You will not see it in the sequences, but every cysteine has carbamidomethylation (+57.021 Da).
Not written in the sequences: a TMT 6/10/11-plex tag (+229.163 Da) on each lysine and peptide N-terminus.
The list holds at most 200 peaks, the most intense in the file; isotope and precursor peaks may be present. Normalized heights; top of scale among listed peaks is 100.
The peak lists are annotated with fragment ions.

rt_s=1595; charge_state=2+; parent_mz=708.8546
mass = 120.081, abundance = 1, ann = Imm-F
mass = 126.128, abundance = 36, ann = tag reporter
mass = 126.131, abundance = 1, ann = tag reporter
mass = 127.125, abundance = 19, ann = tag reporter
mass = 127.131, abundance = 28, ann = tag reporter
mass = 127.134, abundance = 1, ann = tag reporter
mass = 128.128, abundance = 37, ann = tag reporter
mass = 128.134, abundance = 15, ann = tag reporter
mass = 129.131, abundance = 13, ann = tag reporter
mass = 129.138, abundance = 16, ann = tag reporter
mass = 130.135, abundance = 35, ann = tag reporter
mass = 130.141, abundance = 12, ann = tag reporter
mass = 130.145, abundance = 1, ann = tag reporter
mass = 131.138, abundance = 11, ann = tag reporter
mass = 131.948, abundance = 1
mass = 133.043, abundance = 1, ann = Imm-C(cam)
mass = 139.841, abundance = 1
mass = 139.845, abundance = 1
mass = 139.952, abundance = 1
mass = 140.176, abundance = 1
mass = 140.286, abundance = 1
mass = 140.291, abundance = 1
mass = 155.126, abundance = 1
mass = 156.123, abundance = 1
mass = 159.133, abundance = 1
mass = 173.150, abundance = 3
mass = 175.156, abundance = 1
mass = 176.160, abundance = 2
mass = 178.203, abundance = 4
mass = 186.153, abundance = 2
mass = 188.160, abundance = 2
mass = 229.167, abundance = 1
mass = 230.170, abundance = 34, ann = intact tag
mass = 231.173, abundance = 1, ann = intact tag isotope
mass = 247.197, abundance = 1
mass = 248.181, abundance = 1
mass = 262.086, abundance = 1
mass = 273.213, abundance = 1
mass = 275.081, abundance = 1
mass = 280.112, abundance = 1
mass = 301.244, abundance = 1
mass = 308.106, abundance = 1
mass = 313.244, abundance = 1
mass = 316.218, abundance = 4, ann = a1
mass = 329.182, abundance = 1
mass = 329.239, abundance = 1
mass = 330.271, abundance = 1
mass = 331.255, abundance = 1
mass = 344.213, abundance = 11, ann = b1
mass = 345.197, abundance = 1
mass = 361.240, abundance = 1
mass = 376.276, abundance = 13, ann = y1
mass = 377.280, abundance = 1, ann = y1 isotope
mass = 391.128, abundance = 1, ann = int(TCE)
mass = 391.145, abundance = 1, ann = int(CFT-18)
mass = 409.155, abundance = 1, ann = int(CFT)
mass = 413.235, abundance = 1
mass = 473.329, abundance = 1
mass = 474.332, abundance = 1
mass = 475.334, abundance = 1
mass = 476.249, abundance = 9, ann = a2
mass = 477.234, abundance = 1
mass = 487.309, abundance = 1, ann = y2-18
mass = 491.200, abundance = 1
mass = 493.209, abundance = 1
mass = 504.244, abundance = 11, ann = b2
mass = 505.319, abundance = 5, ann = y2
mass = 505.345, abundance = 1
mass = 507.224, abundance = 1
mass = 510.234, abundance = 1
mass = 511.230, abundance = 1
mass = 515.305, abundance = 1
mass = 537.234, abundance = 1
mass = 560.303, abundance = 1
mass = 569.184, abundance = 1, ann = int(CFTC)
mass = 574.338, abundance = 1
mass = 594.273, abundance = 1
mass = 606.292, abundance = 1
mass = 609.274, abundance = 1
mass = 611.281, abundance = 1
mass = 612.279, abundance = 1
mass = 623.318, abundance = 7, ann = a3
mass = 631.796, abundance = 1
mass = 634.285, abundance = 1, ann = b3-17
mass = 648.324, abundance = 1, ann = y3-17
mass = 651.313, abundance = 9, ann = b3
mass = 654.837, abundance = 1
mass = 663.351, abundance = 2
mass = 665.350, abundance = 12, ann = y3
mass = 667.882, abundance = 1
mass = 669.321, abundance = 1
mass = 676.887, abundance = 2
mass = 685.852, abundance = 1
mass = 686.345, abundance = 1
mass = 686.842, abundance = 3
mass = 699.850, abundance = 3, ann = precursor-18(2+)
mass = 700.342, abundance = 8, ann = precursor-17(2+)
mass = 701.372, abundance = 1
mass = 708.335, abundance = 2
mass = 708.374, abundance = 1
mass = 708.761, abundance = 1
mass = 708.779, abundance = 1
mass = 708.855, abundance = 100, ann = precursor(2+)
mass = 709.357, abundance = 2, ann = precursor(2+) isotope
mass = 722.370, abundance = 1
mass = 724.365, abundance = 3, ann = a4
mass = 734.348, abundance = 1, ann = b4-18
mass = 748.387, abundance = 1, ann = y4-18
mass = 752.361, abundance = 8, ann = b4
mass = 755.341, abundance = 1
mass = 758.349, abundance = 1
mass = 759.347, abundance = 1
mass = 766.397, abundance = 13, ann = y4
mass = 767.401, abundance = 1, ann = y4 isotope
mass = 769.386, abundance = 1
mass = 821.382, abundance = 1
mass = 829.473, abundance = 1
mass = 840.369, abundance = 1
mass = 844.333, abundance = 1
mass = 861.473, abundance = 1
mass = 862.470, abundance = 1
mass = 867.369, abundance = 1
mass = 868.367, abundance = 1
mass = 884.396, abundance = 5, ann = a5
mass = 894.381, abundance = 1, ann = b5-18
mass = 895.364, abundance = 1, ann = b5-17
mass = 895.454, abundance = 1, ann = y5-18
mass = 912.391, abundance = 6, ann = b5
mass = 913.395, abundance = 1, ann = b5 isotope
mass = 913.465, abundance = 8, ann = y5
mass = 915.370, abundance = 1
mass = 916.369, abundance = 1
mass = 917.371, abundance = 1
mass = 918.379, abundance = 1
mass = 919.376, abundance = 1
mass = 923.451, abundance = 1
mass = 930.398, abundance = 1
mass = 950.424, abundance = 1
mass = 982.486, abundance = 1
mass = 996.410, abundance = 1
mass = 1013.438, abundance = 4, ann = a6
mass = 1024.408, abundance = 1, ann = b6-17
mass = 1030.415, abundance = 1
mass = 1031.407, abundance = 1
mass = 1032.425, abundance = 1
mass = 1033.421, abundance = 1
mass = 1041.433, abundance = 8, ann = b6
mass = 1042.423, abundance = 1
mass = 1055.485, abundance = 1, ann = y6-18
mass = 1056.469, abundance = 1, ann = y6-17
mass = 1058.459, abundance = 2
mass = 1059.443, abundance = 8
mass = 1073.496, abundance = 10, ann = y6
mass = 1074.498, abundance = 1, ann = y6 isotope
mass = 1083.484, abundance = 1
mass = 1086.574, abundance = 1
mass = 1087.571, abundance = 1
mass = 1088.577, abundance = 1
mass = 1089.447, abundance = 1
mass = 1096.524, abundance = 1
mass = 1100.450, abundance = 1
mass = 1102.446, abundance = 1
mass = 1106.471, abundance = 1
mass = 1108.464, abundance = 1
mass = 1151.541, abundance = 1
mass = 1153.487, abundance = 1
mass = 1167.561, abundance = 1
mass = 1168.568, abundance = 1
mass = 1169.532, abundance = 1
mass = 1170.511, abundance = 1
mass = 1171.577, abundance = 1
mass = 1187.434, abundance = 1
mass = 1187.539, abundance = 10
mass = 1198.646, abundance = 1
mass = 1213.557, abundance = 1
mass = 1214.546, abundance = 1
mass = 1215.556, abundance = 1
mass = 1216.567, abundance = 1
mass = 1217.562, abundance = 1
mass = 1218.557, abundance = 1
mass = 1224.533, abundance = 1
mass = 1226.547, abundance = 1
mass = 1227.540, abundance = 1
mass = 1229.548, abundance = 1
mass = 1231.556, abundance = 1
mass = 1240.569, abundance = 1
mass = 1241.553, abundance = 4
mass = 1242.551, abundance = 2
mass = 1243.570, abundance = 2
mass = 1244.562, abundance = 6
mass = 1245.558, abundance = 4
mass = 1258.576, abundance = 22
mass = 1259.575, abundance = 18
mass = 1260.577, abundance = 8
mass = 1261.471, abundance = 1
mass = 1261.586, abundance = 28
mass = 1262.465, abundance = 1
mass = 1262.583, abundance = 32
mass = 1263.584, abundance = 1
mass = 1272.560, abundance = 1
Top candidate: NCFTCEK
Probability: 0.99
Alternative assignments: none
PTMs: only the fixed ones; Elemental formula: C54[13C]8H99N13[15N]2O18S2; Monoisotopic mass: 1415.6943 Da; Error: +0.2 ppm; Protein's organism: Mus musculus; Observed mass: 1415.695 Da

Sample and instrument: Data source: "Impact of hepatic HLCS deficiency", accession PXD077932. Biological source: Mus musculus. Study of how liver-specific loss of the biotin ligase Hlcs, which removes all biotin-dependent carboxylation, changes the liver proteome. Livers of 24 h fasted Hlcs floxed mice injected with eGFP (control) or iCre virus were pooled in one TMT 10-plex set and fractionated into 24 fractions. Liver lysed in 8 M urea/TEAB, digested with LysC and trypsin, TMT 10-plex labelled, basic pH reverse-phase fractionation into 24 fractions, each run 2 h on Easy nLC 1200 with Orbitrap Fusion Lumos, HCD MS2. Recorded for this sample: run type: fraction series; material: liver; genotype: Hlcs floxed; time: 24 h fasted; tmt mix: eGFP-injected control and iCre-injected Hlcs liver knockout; fraction: 2. The peptides result from digestion with trypsin. Acquisition: HCD on Orbitrap Fusion Lumos.